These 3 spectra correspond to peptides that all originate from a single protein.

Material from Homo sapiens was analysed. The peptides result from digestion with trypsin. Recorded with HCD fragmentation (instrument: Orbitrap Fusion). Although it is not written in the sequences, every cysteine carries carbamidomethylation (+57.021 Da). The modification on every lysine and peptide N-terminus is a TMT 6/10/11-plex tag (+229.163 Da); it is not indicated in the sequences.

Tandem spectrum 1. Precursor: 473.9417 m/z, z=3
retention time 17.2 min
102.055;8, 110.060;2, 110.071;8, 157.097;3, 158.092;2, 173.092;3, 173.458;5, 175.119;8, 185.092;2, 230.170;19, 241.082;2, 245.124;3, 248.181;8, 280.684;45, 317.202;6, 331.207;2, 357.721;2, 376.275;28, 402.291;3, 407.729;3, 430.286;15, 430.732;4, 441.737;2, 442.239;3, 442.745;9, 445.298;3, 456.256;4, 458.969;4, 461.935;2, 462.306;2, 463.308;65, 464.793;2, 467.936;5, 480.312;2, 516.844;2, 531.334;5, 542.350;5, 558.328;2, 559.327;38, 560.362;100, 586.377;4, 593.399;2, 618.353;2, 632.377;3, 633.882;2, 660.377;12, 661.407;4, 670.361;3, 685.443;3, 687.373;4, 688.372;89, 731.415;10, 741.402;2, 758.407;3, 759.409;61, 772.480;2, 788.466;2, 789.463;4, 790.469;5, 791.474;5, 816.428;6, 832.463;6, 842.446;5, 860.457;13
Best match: SLEEATPSK [secure]
Interpreted peaks:
- 376.275: y1
- 463.308: y2
- 560.362: y3
- 280.684: y3++
- 661.407: y4
- 331.207: y4++
- 317.202: b1
- 430.286: b2
- 559.327: b3
- 688.372: b4
- 759.409: b5
- 860.457: b6
- 445.298: y2-H2O
- 542.350: y3-H2O
- 357.721: y5-H2O++
- 670.361: b4-H2O
- 741.402: b5-H2O
- 842.446: b6-H2O
- 402.291: a2
- 531.334: a3
- 660.377: a4
- 731.415: a5
- 832.463: a6
- 467.936: parent-H2O+++
- 157.097: internal-PS-CO
- 173.092: internal-AT
- 185.092: internal-PS
- 102.055: imm. E
- 230.170: intact tag

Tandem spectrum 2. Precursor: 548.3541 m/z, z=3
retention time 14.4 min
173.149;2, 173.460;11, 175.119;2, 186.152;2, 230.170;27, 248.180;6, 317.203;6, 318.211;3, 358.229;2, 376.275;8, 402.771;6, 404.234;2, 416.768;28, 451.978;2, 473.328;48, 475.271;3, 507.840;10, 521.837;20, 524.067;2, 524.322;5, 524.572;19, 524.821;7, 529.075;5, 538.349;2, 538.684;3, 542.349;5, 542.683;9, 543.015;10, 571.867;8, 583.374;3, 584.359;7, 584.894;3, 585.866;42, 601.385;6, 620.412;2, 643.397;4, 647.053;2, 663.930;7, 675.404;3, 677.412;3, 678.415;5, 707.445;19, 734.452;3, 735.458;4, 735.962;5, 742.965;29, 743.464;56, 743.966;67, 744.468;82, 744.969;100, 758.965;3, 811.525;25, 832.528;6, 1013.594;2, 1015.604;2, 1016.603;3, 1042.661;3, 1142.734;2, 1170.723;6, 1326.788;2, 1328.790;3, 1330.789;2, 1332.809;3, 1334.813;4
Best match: SSAKPIQPK [secure]
Interpreted peaks:
- 376.275: y1
- 473.328: y2
- 601.385: y3
- 811.525: y5
- 584.894: y6++
- 620.412: y7++
- 663.930: y8++
- 317.203: b1
- 404.234: b2
- 475.271: b3
- 832.528: b4
- 416.768: b4++
- 1042.661: b6
- 521.837: b6++
- 1170.723: b7
- 585.866: b7++
- 583.374: y3-H2O
- 584.359: y3-NH3
- 1142.734: a7
- 542.349: parent-H2O+++
- 542.683: parent-NH3+++
- 230.170: intact tag
- 543.015: parent-NH3+++ iso1

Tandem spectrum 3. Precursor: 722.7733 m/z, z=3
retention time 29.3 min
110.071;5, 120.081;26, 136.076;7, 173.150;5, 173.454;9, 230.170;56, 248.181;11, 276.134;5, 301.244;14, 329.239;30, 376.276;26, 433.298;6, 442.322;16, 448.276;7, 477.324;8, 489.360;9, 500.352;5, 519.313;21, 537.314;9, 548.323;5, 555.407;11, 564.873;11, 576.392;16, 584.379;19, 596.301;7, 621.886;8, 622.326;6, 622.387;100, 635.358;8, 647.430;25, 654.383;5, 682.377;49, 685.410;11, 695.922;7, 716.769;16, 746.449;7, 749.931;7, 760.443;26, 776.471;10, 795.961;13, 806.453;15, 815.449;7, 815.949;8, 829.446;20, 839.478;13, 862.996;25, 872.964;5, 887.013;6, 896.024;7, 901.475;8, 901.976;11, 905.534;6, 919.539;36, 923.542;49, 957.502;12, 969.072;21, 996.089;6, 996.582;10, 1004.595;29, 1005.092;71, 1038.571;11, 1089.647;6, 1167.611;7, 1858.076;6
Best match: VILSKEDFEASLK [secure]
Interpreted peaks:
- 376.276: y1
- 489.360: y2
- 576.392: y3
- 647.430: y4
- 776.471: y5
- 923.542: y6
- 1038.571: y7
- 1167.611: y8
- 806.453: y10++
- 862.996: y11++
- 919.539: y12++
- 329.239: b1
- 442.322: b2
- 555.407: b3
- 500.352: b5++
- 564.873: b6++
- 622.387: b7++
- 695.922: b8++
- 760.443: b9++
- 795.961: b10++
- 839.478: b11++
- 896.024: b12++
- 905.534: y6-H2O
- 887.013: b12-H2O++
- 301.244: a1
- 716.769: parent-H2O+++
- 120.081: imm. F
- 230.170: intact tag

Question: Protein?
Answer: Thioredoxin domain-containing protein 2 (TXNDC2, Q86VQ3).

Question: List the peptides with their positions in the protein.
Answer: SSAKPIQPK (152-160), SLEEATPSK (422-430), VILSKEDFEASLK (452-464).

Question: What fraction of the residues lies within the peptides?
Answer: The protein has 553 residues and they cover 31 of them (6%).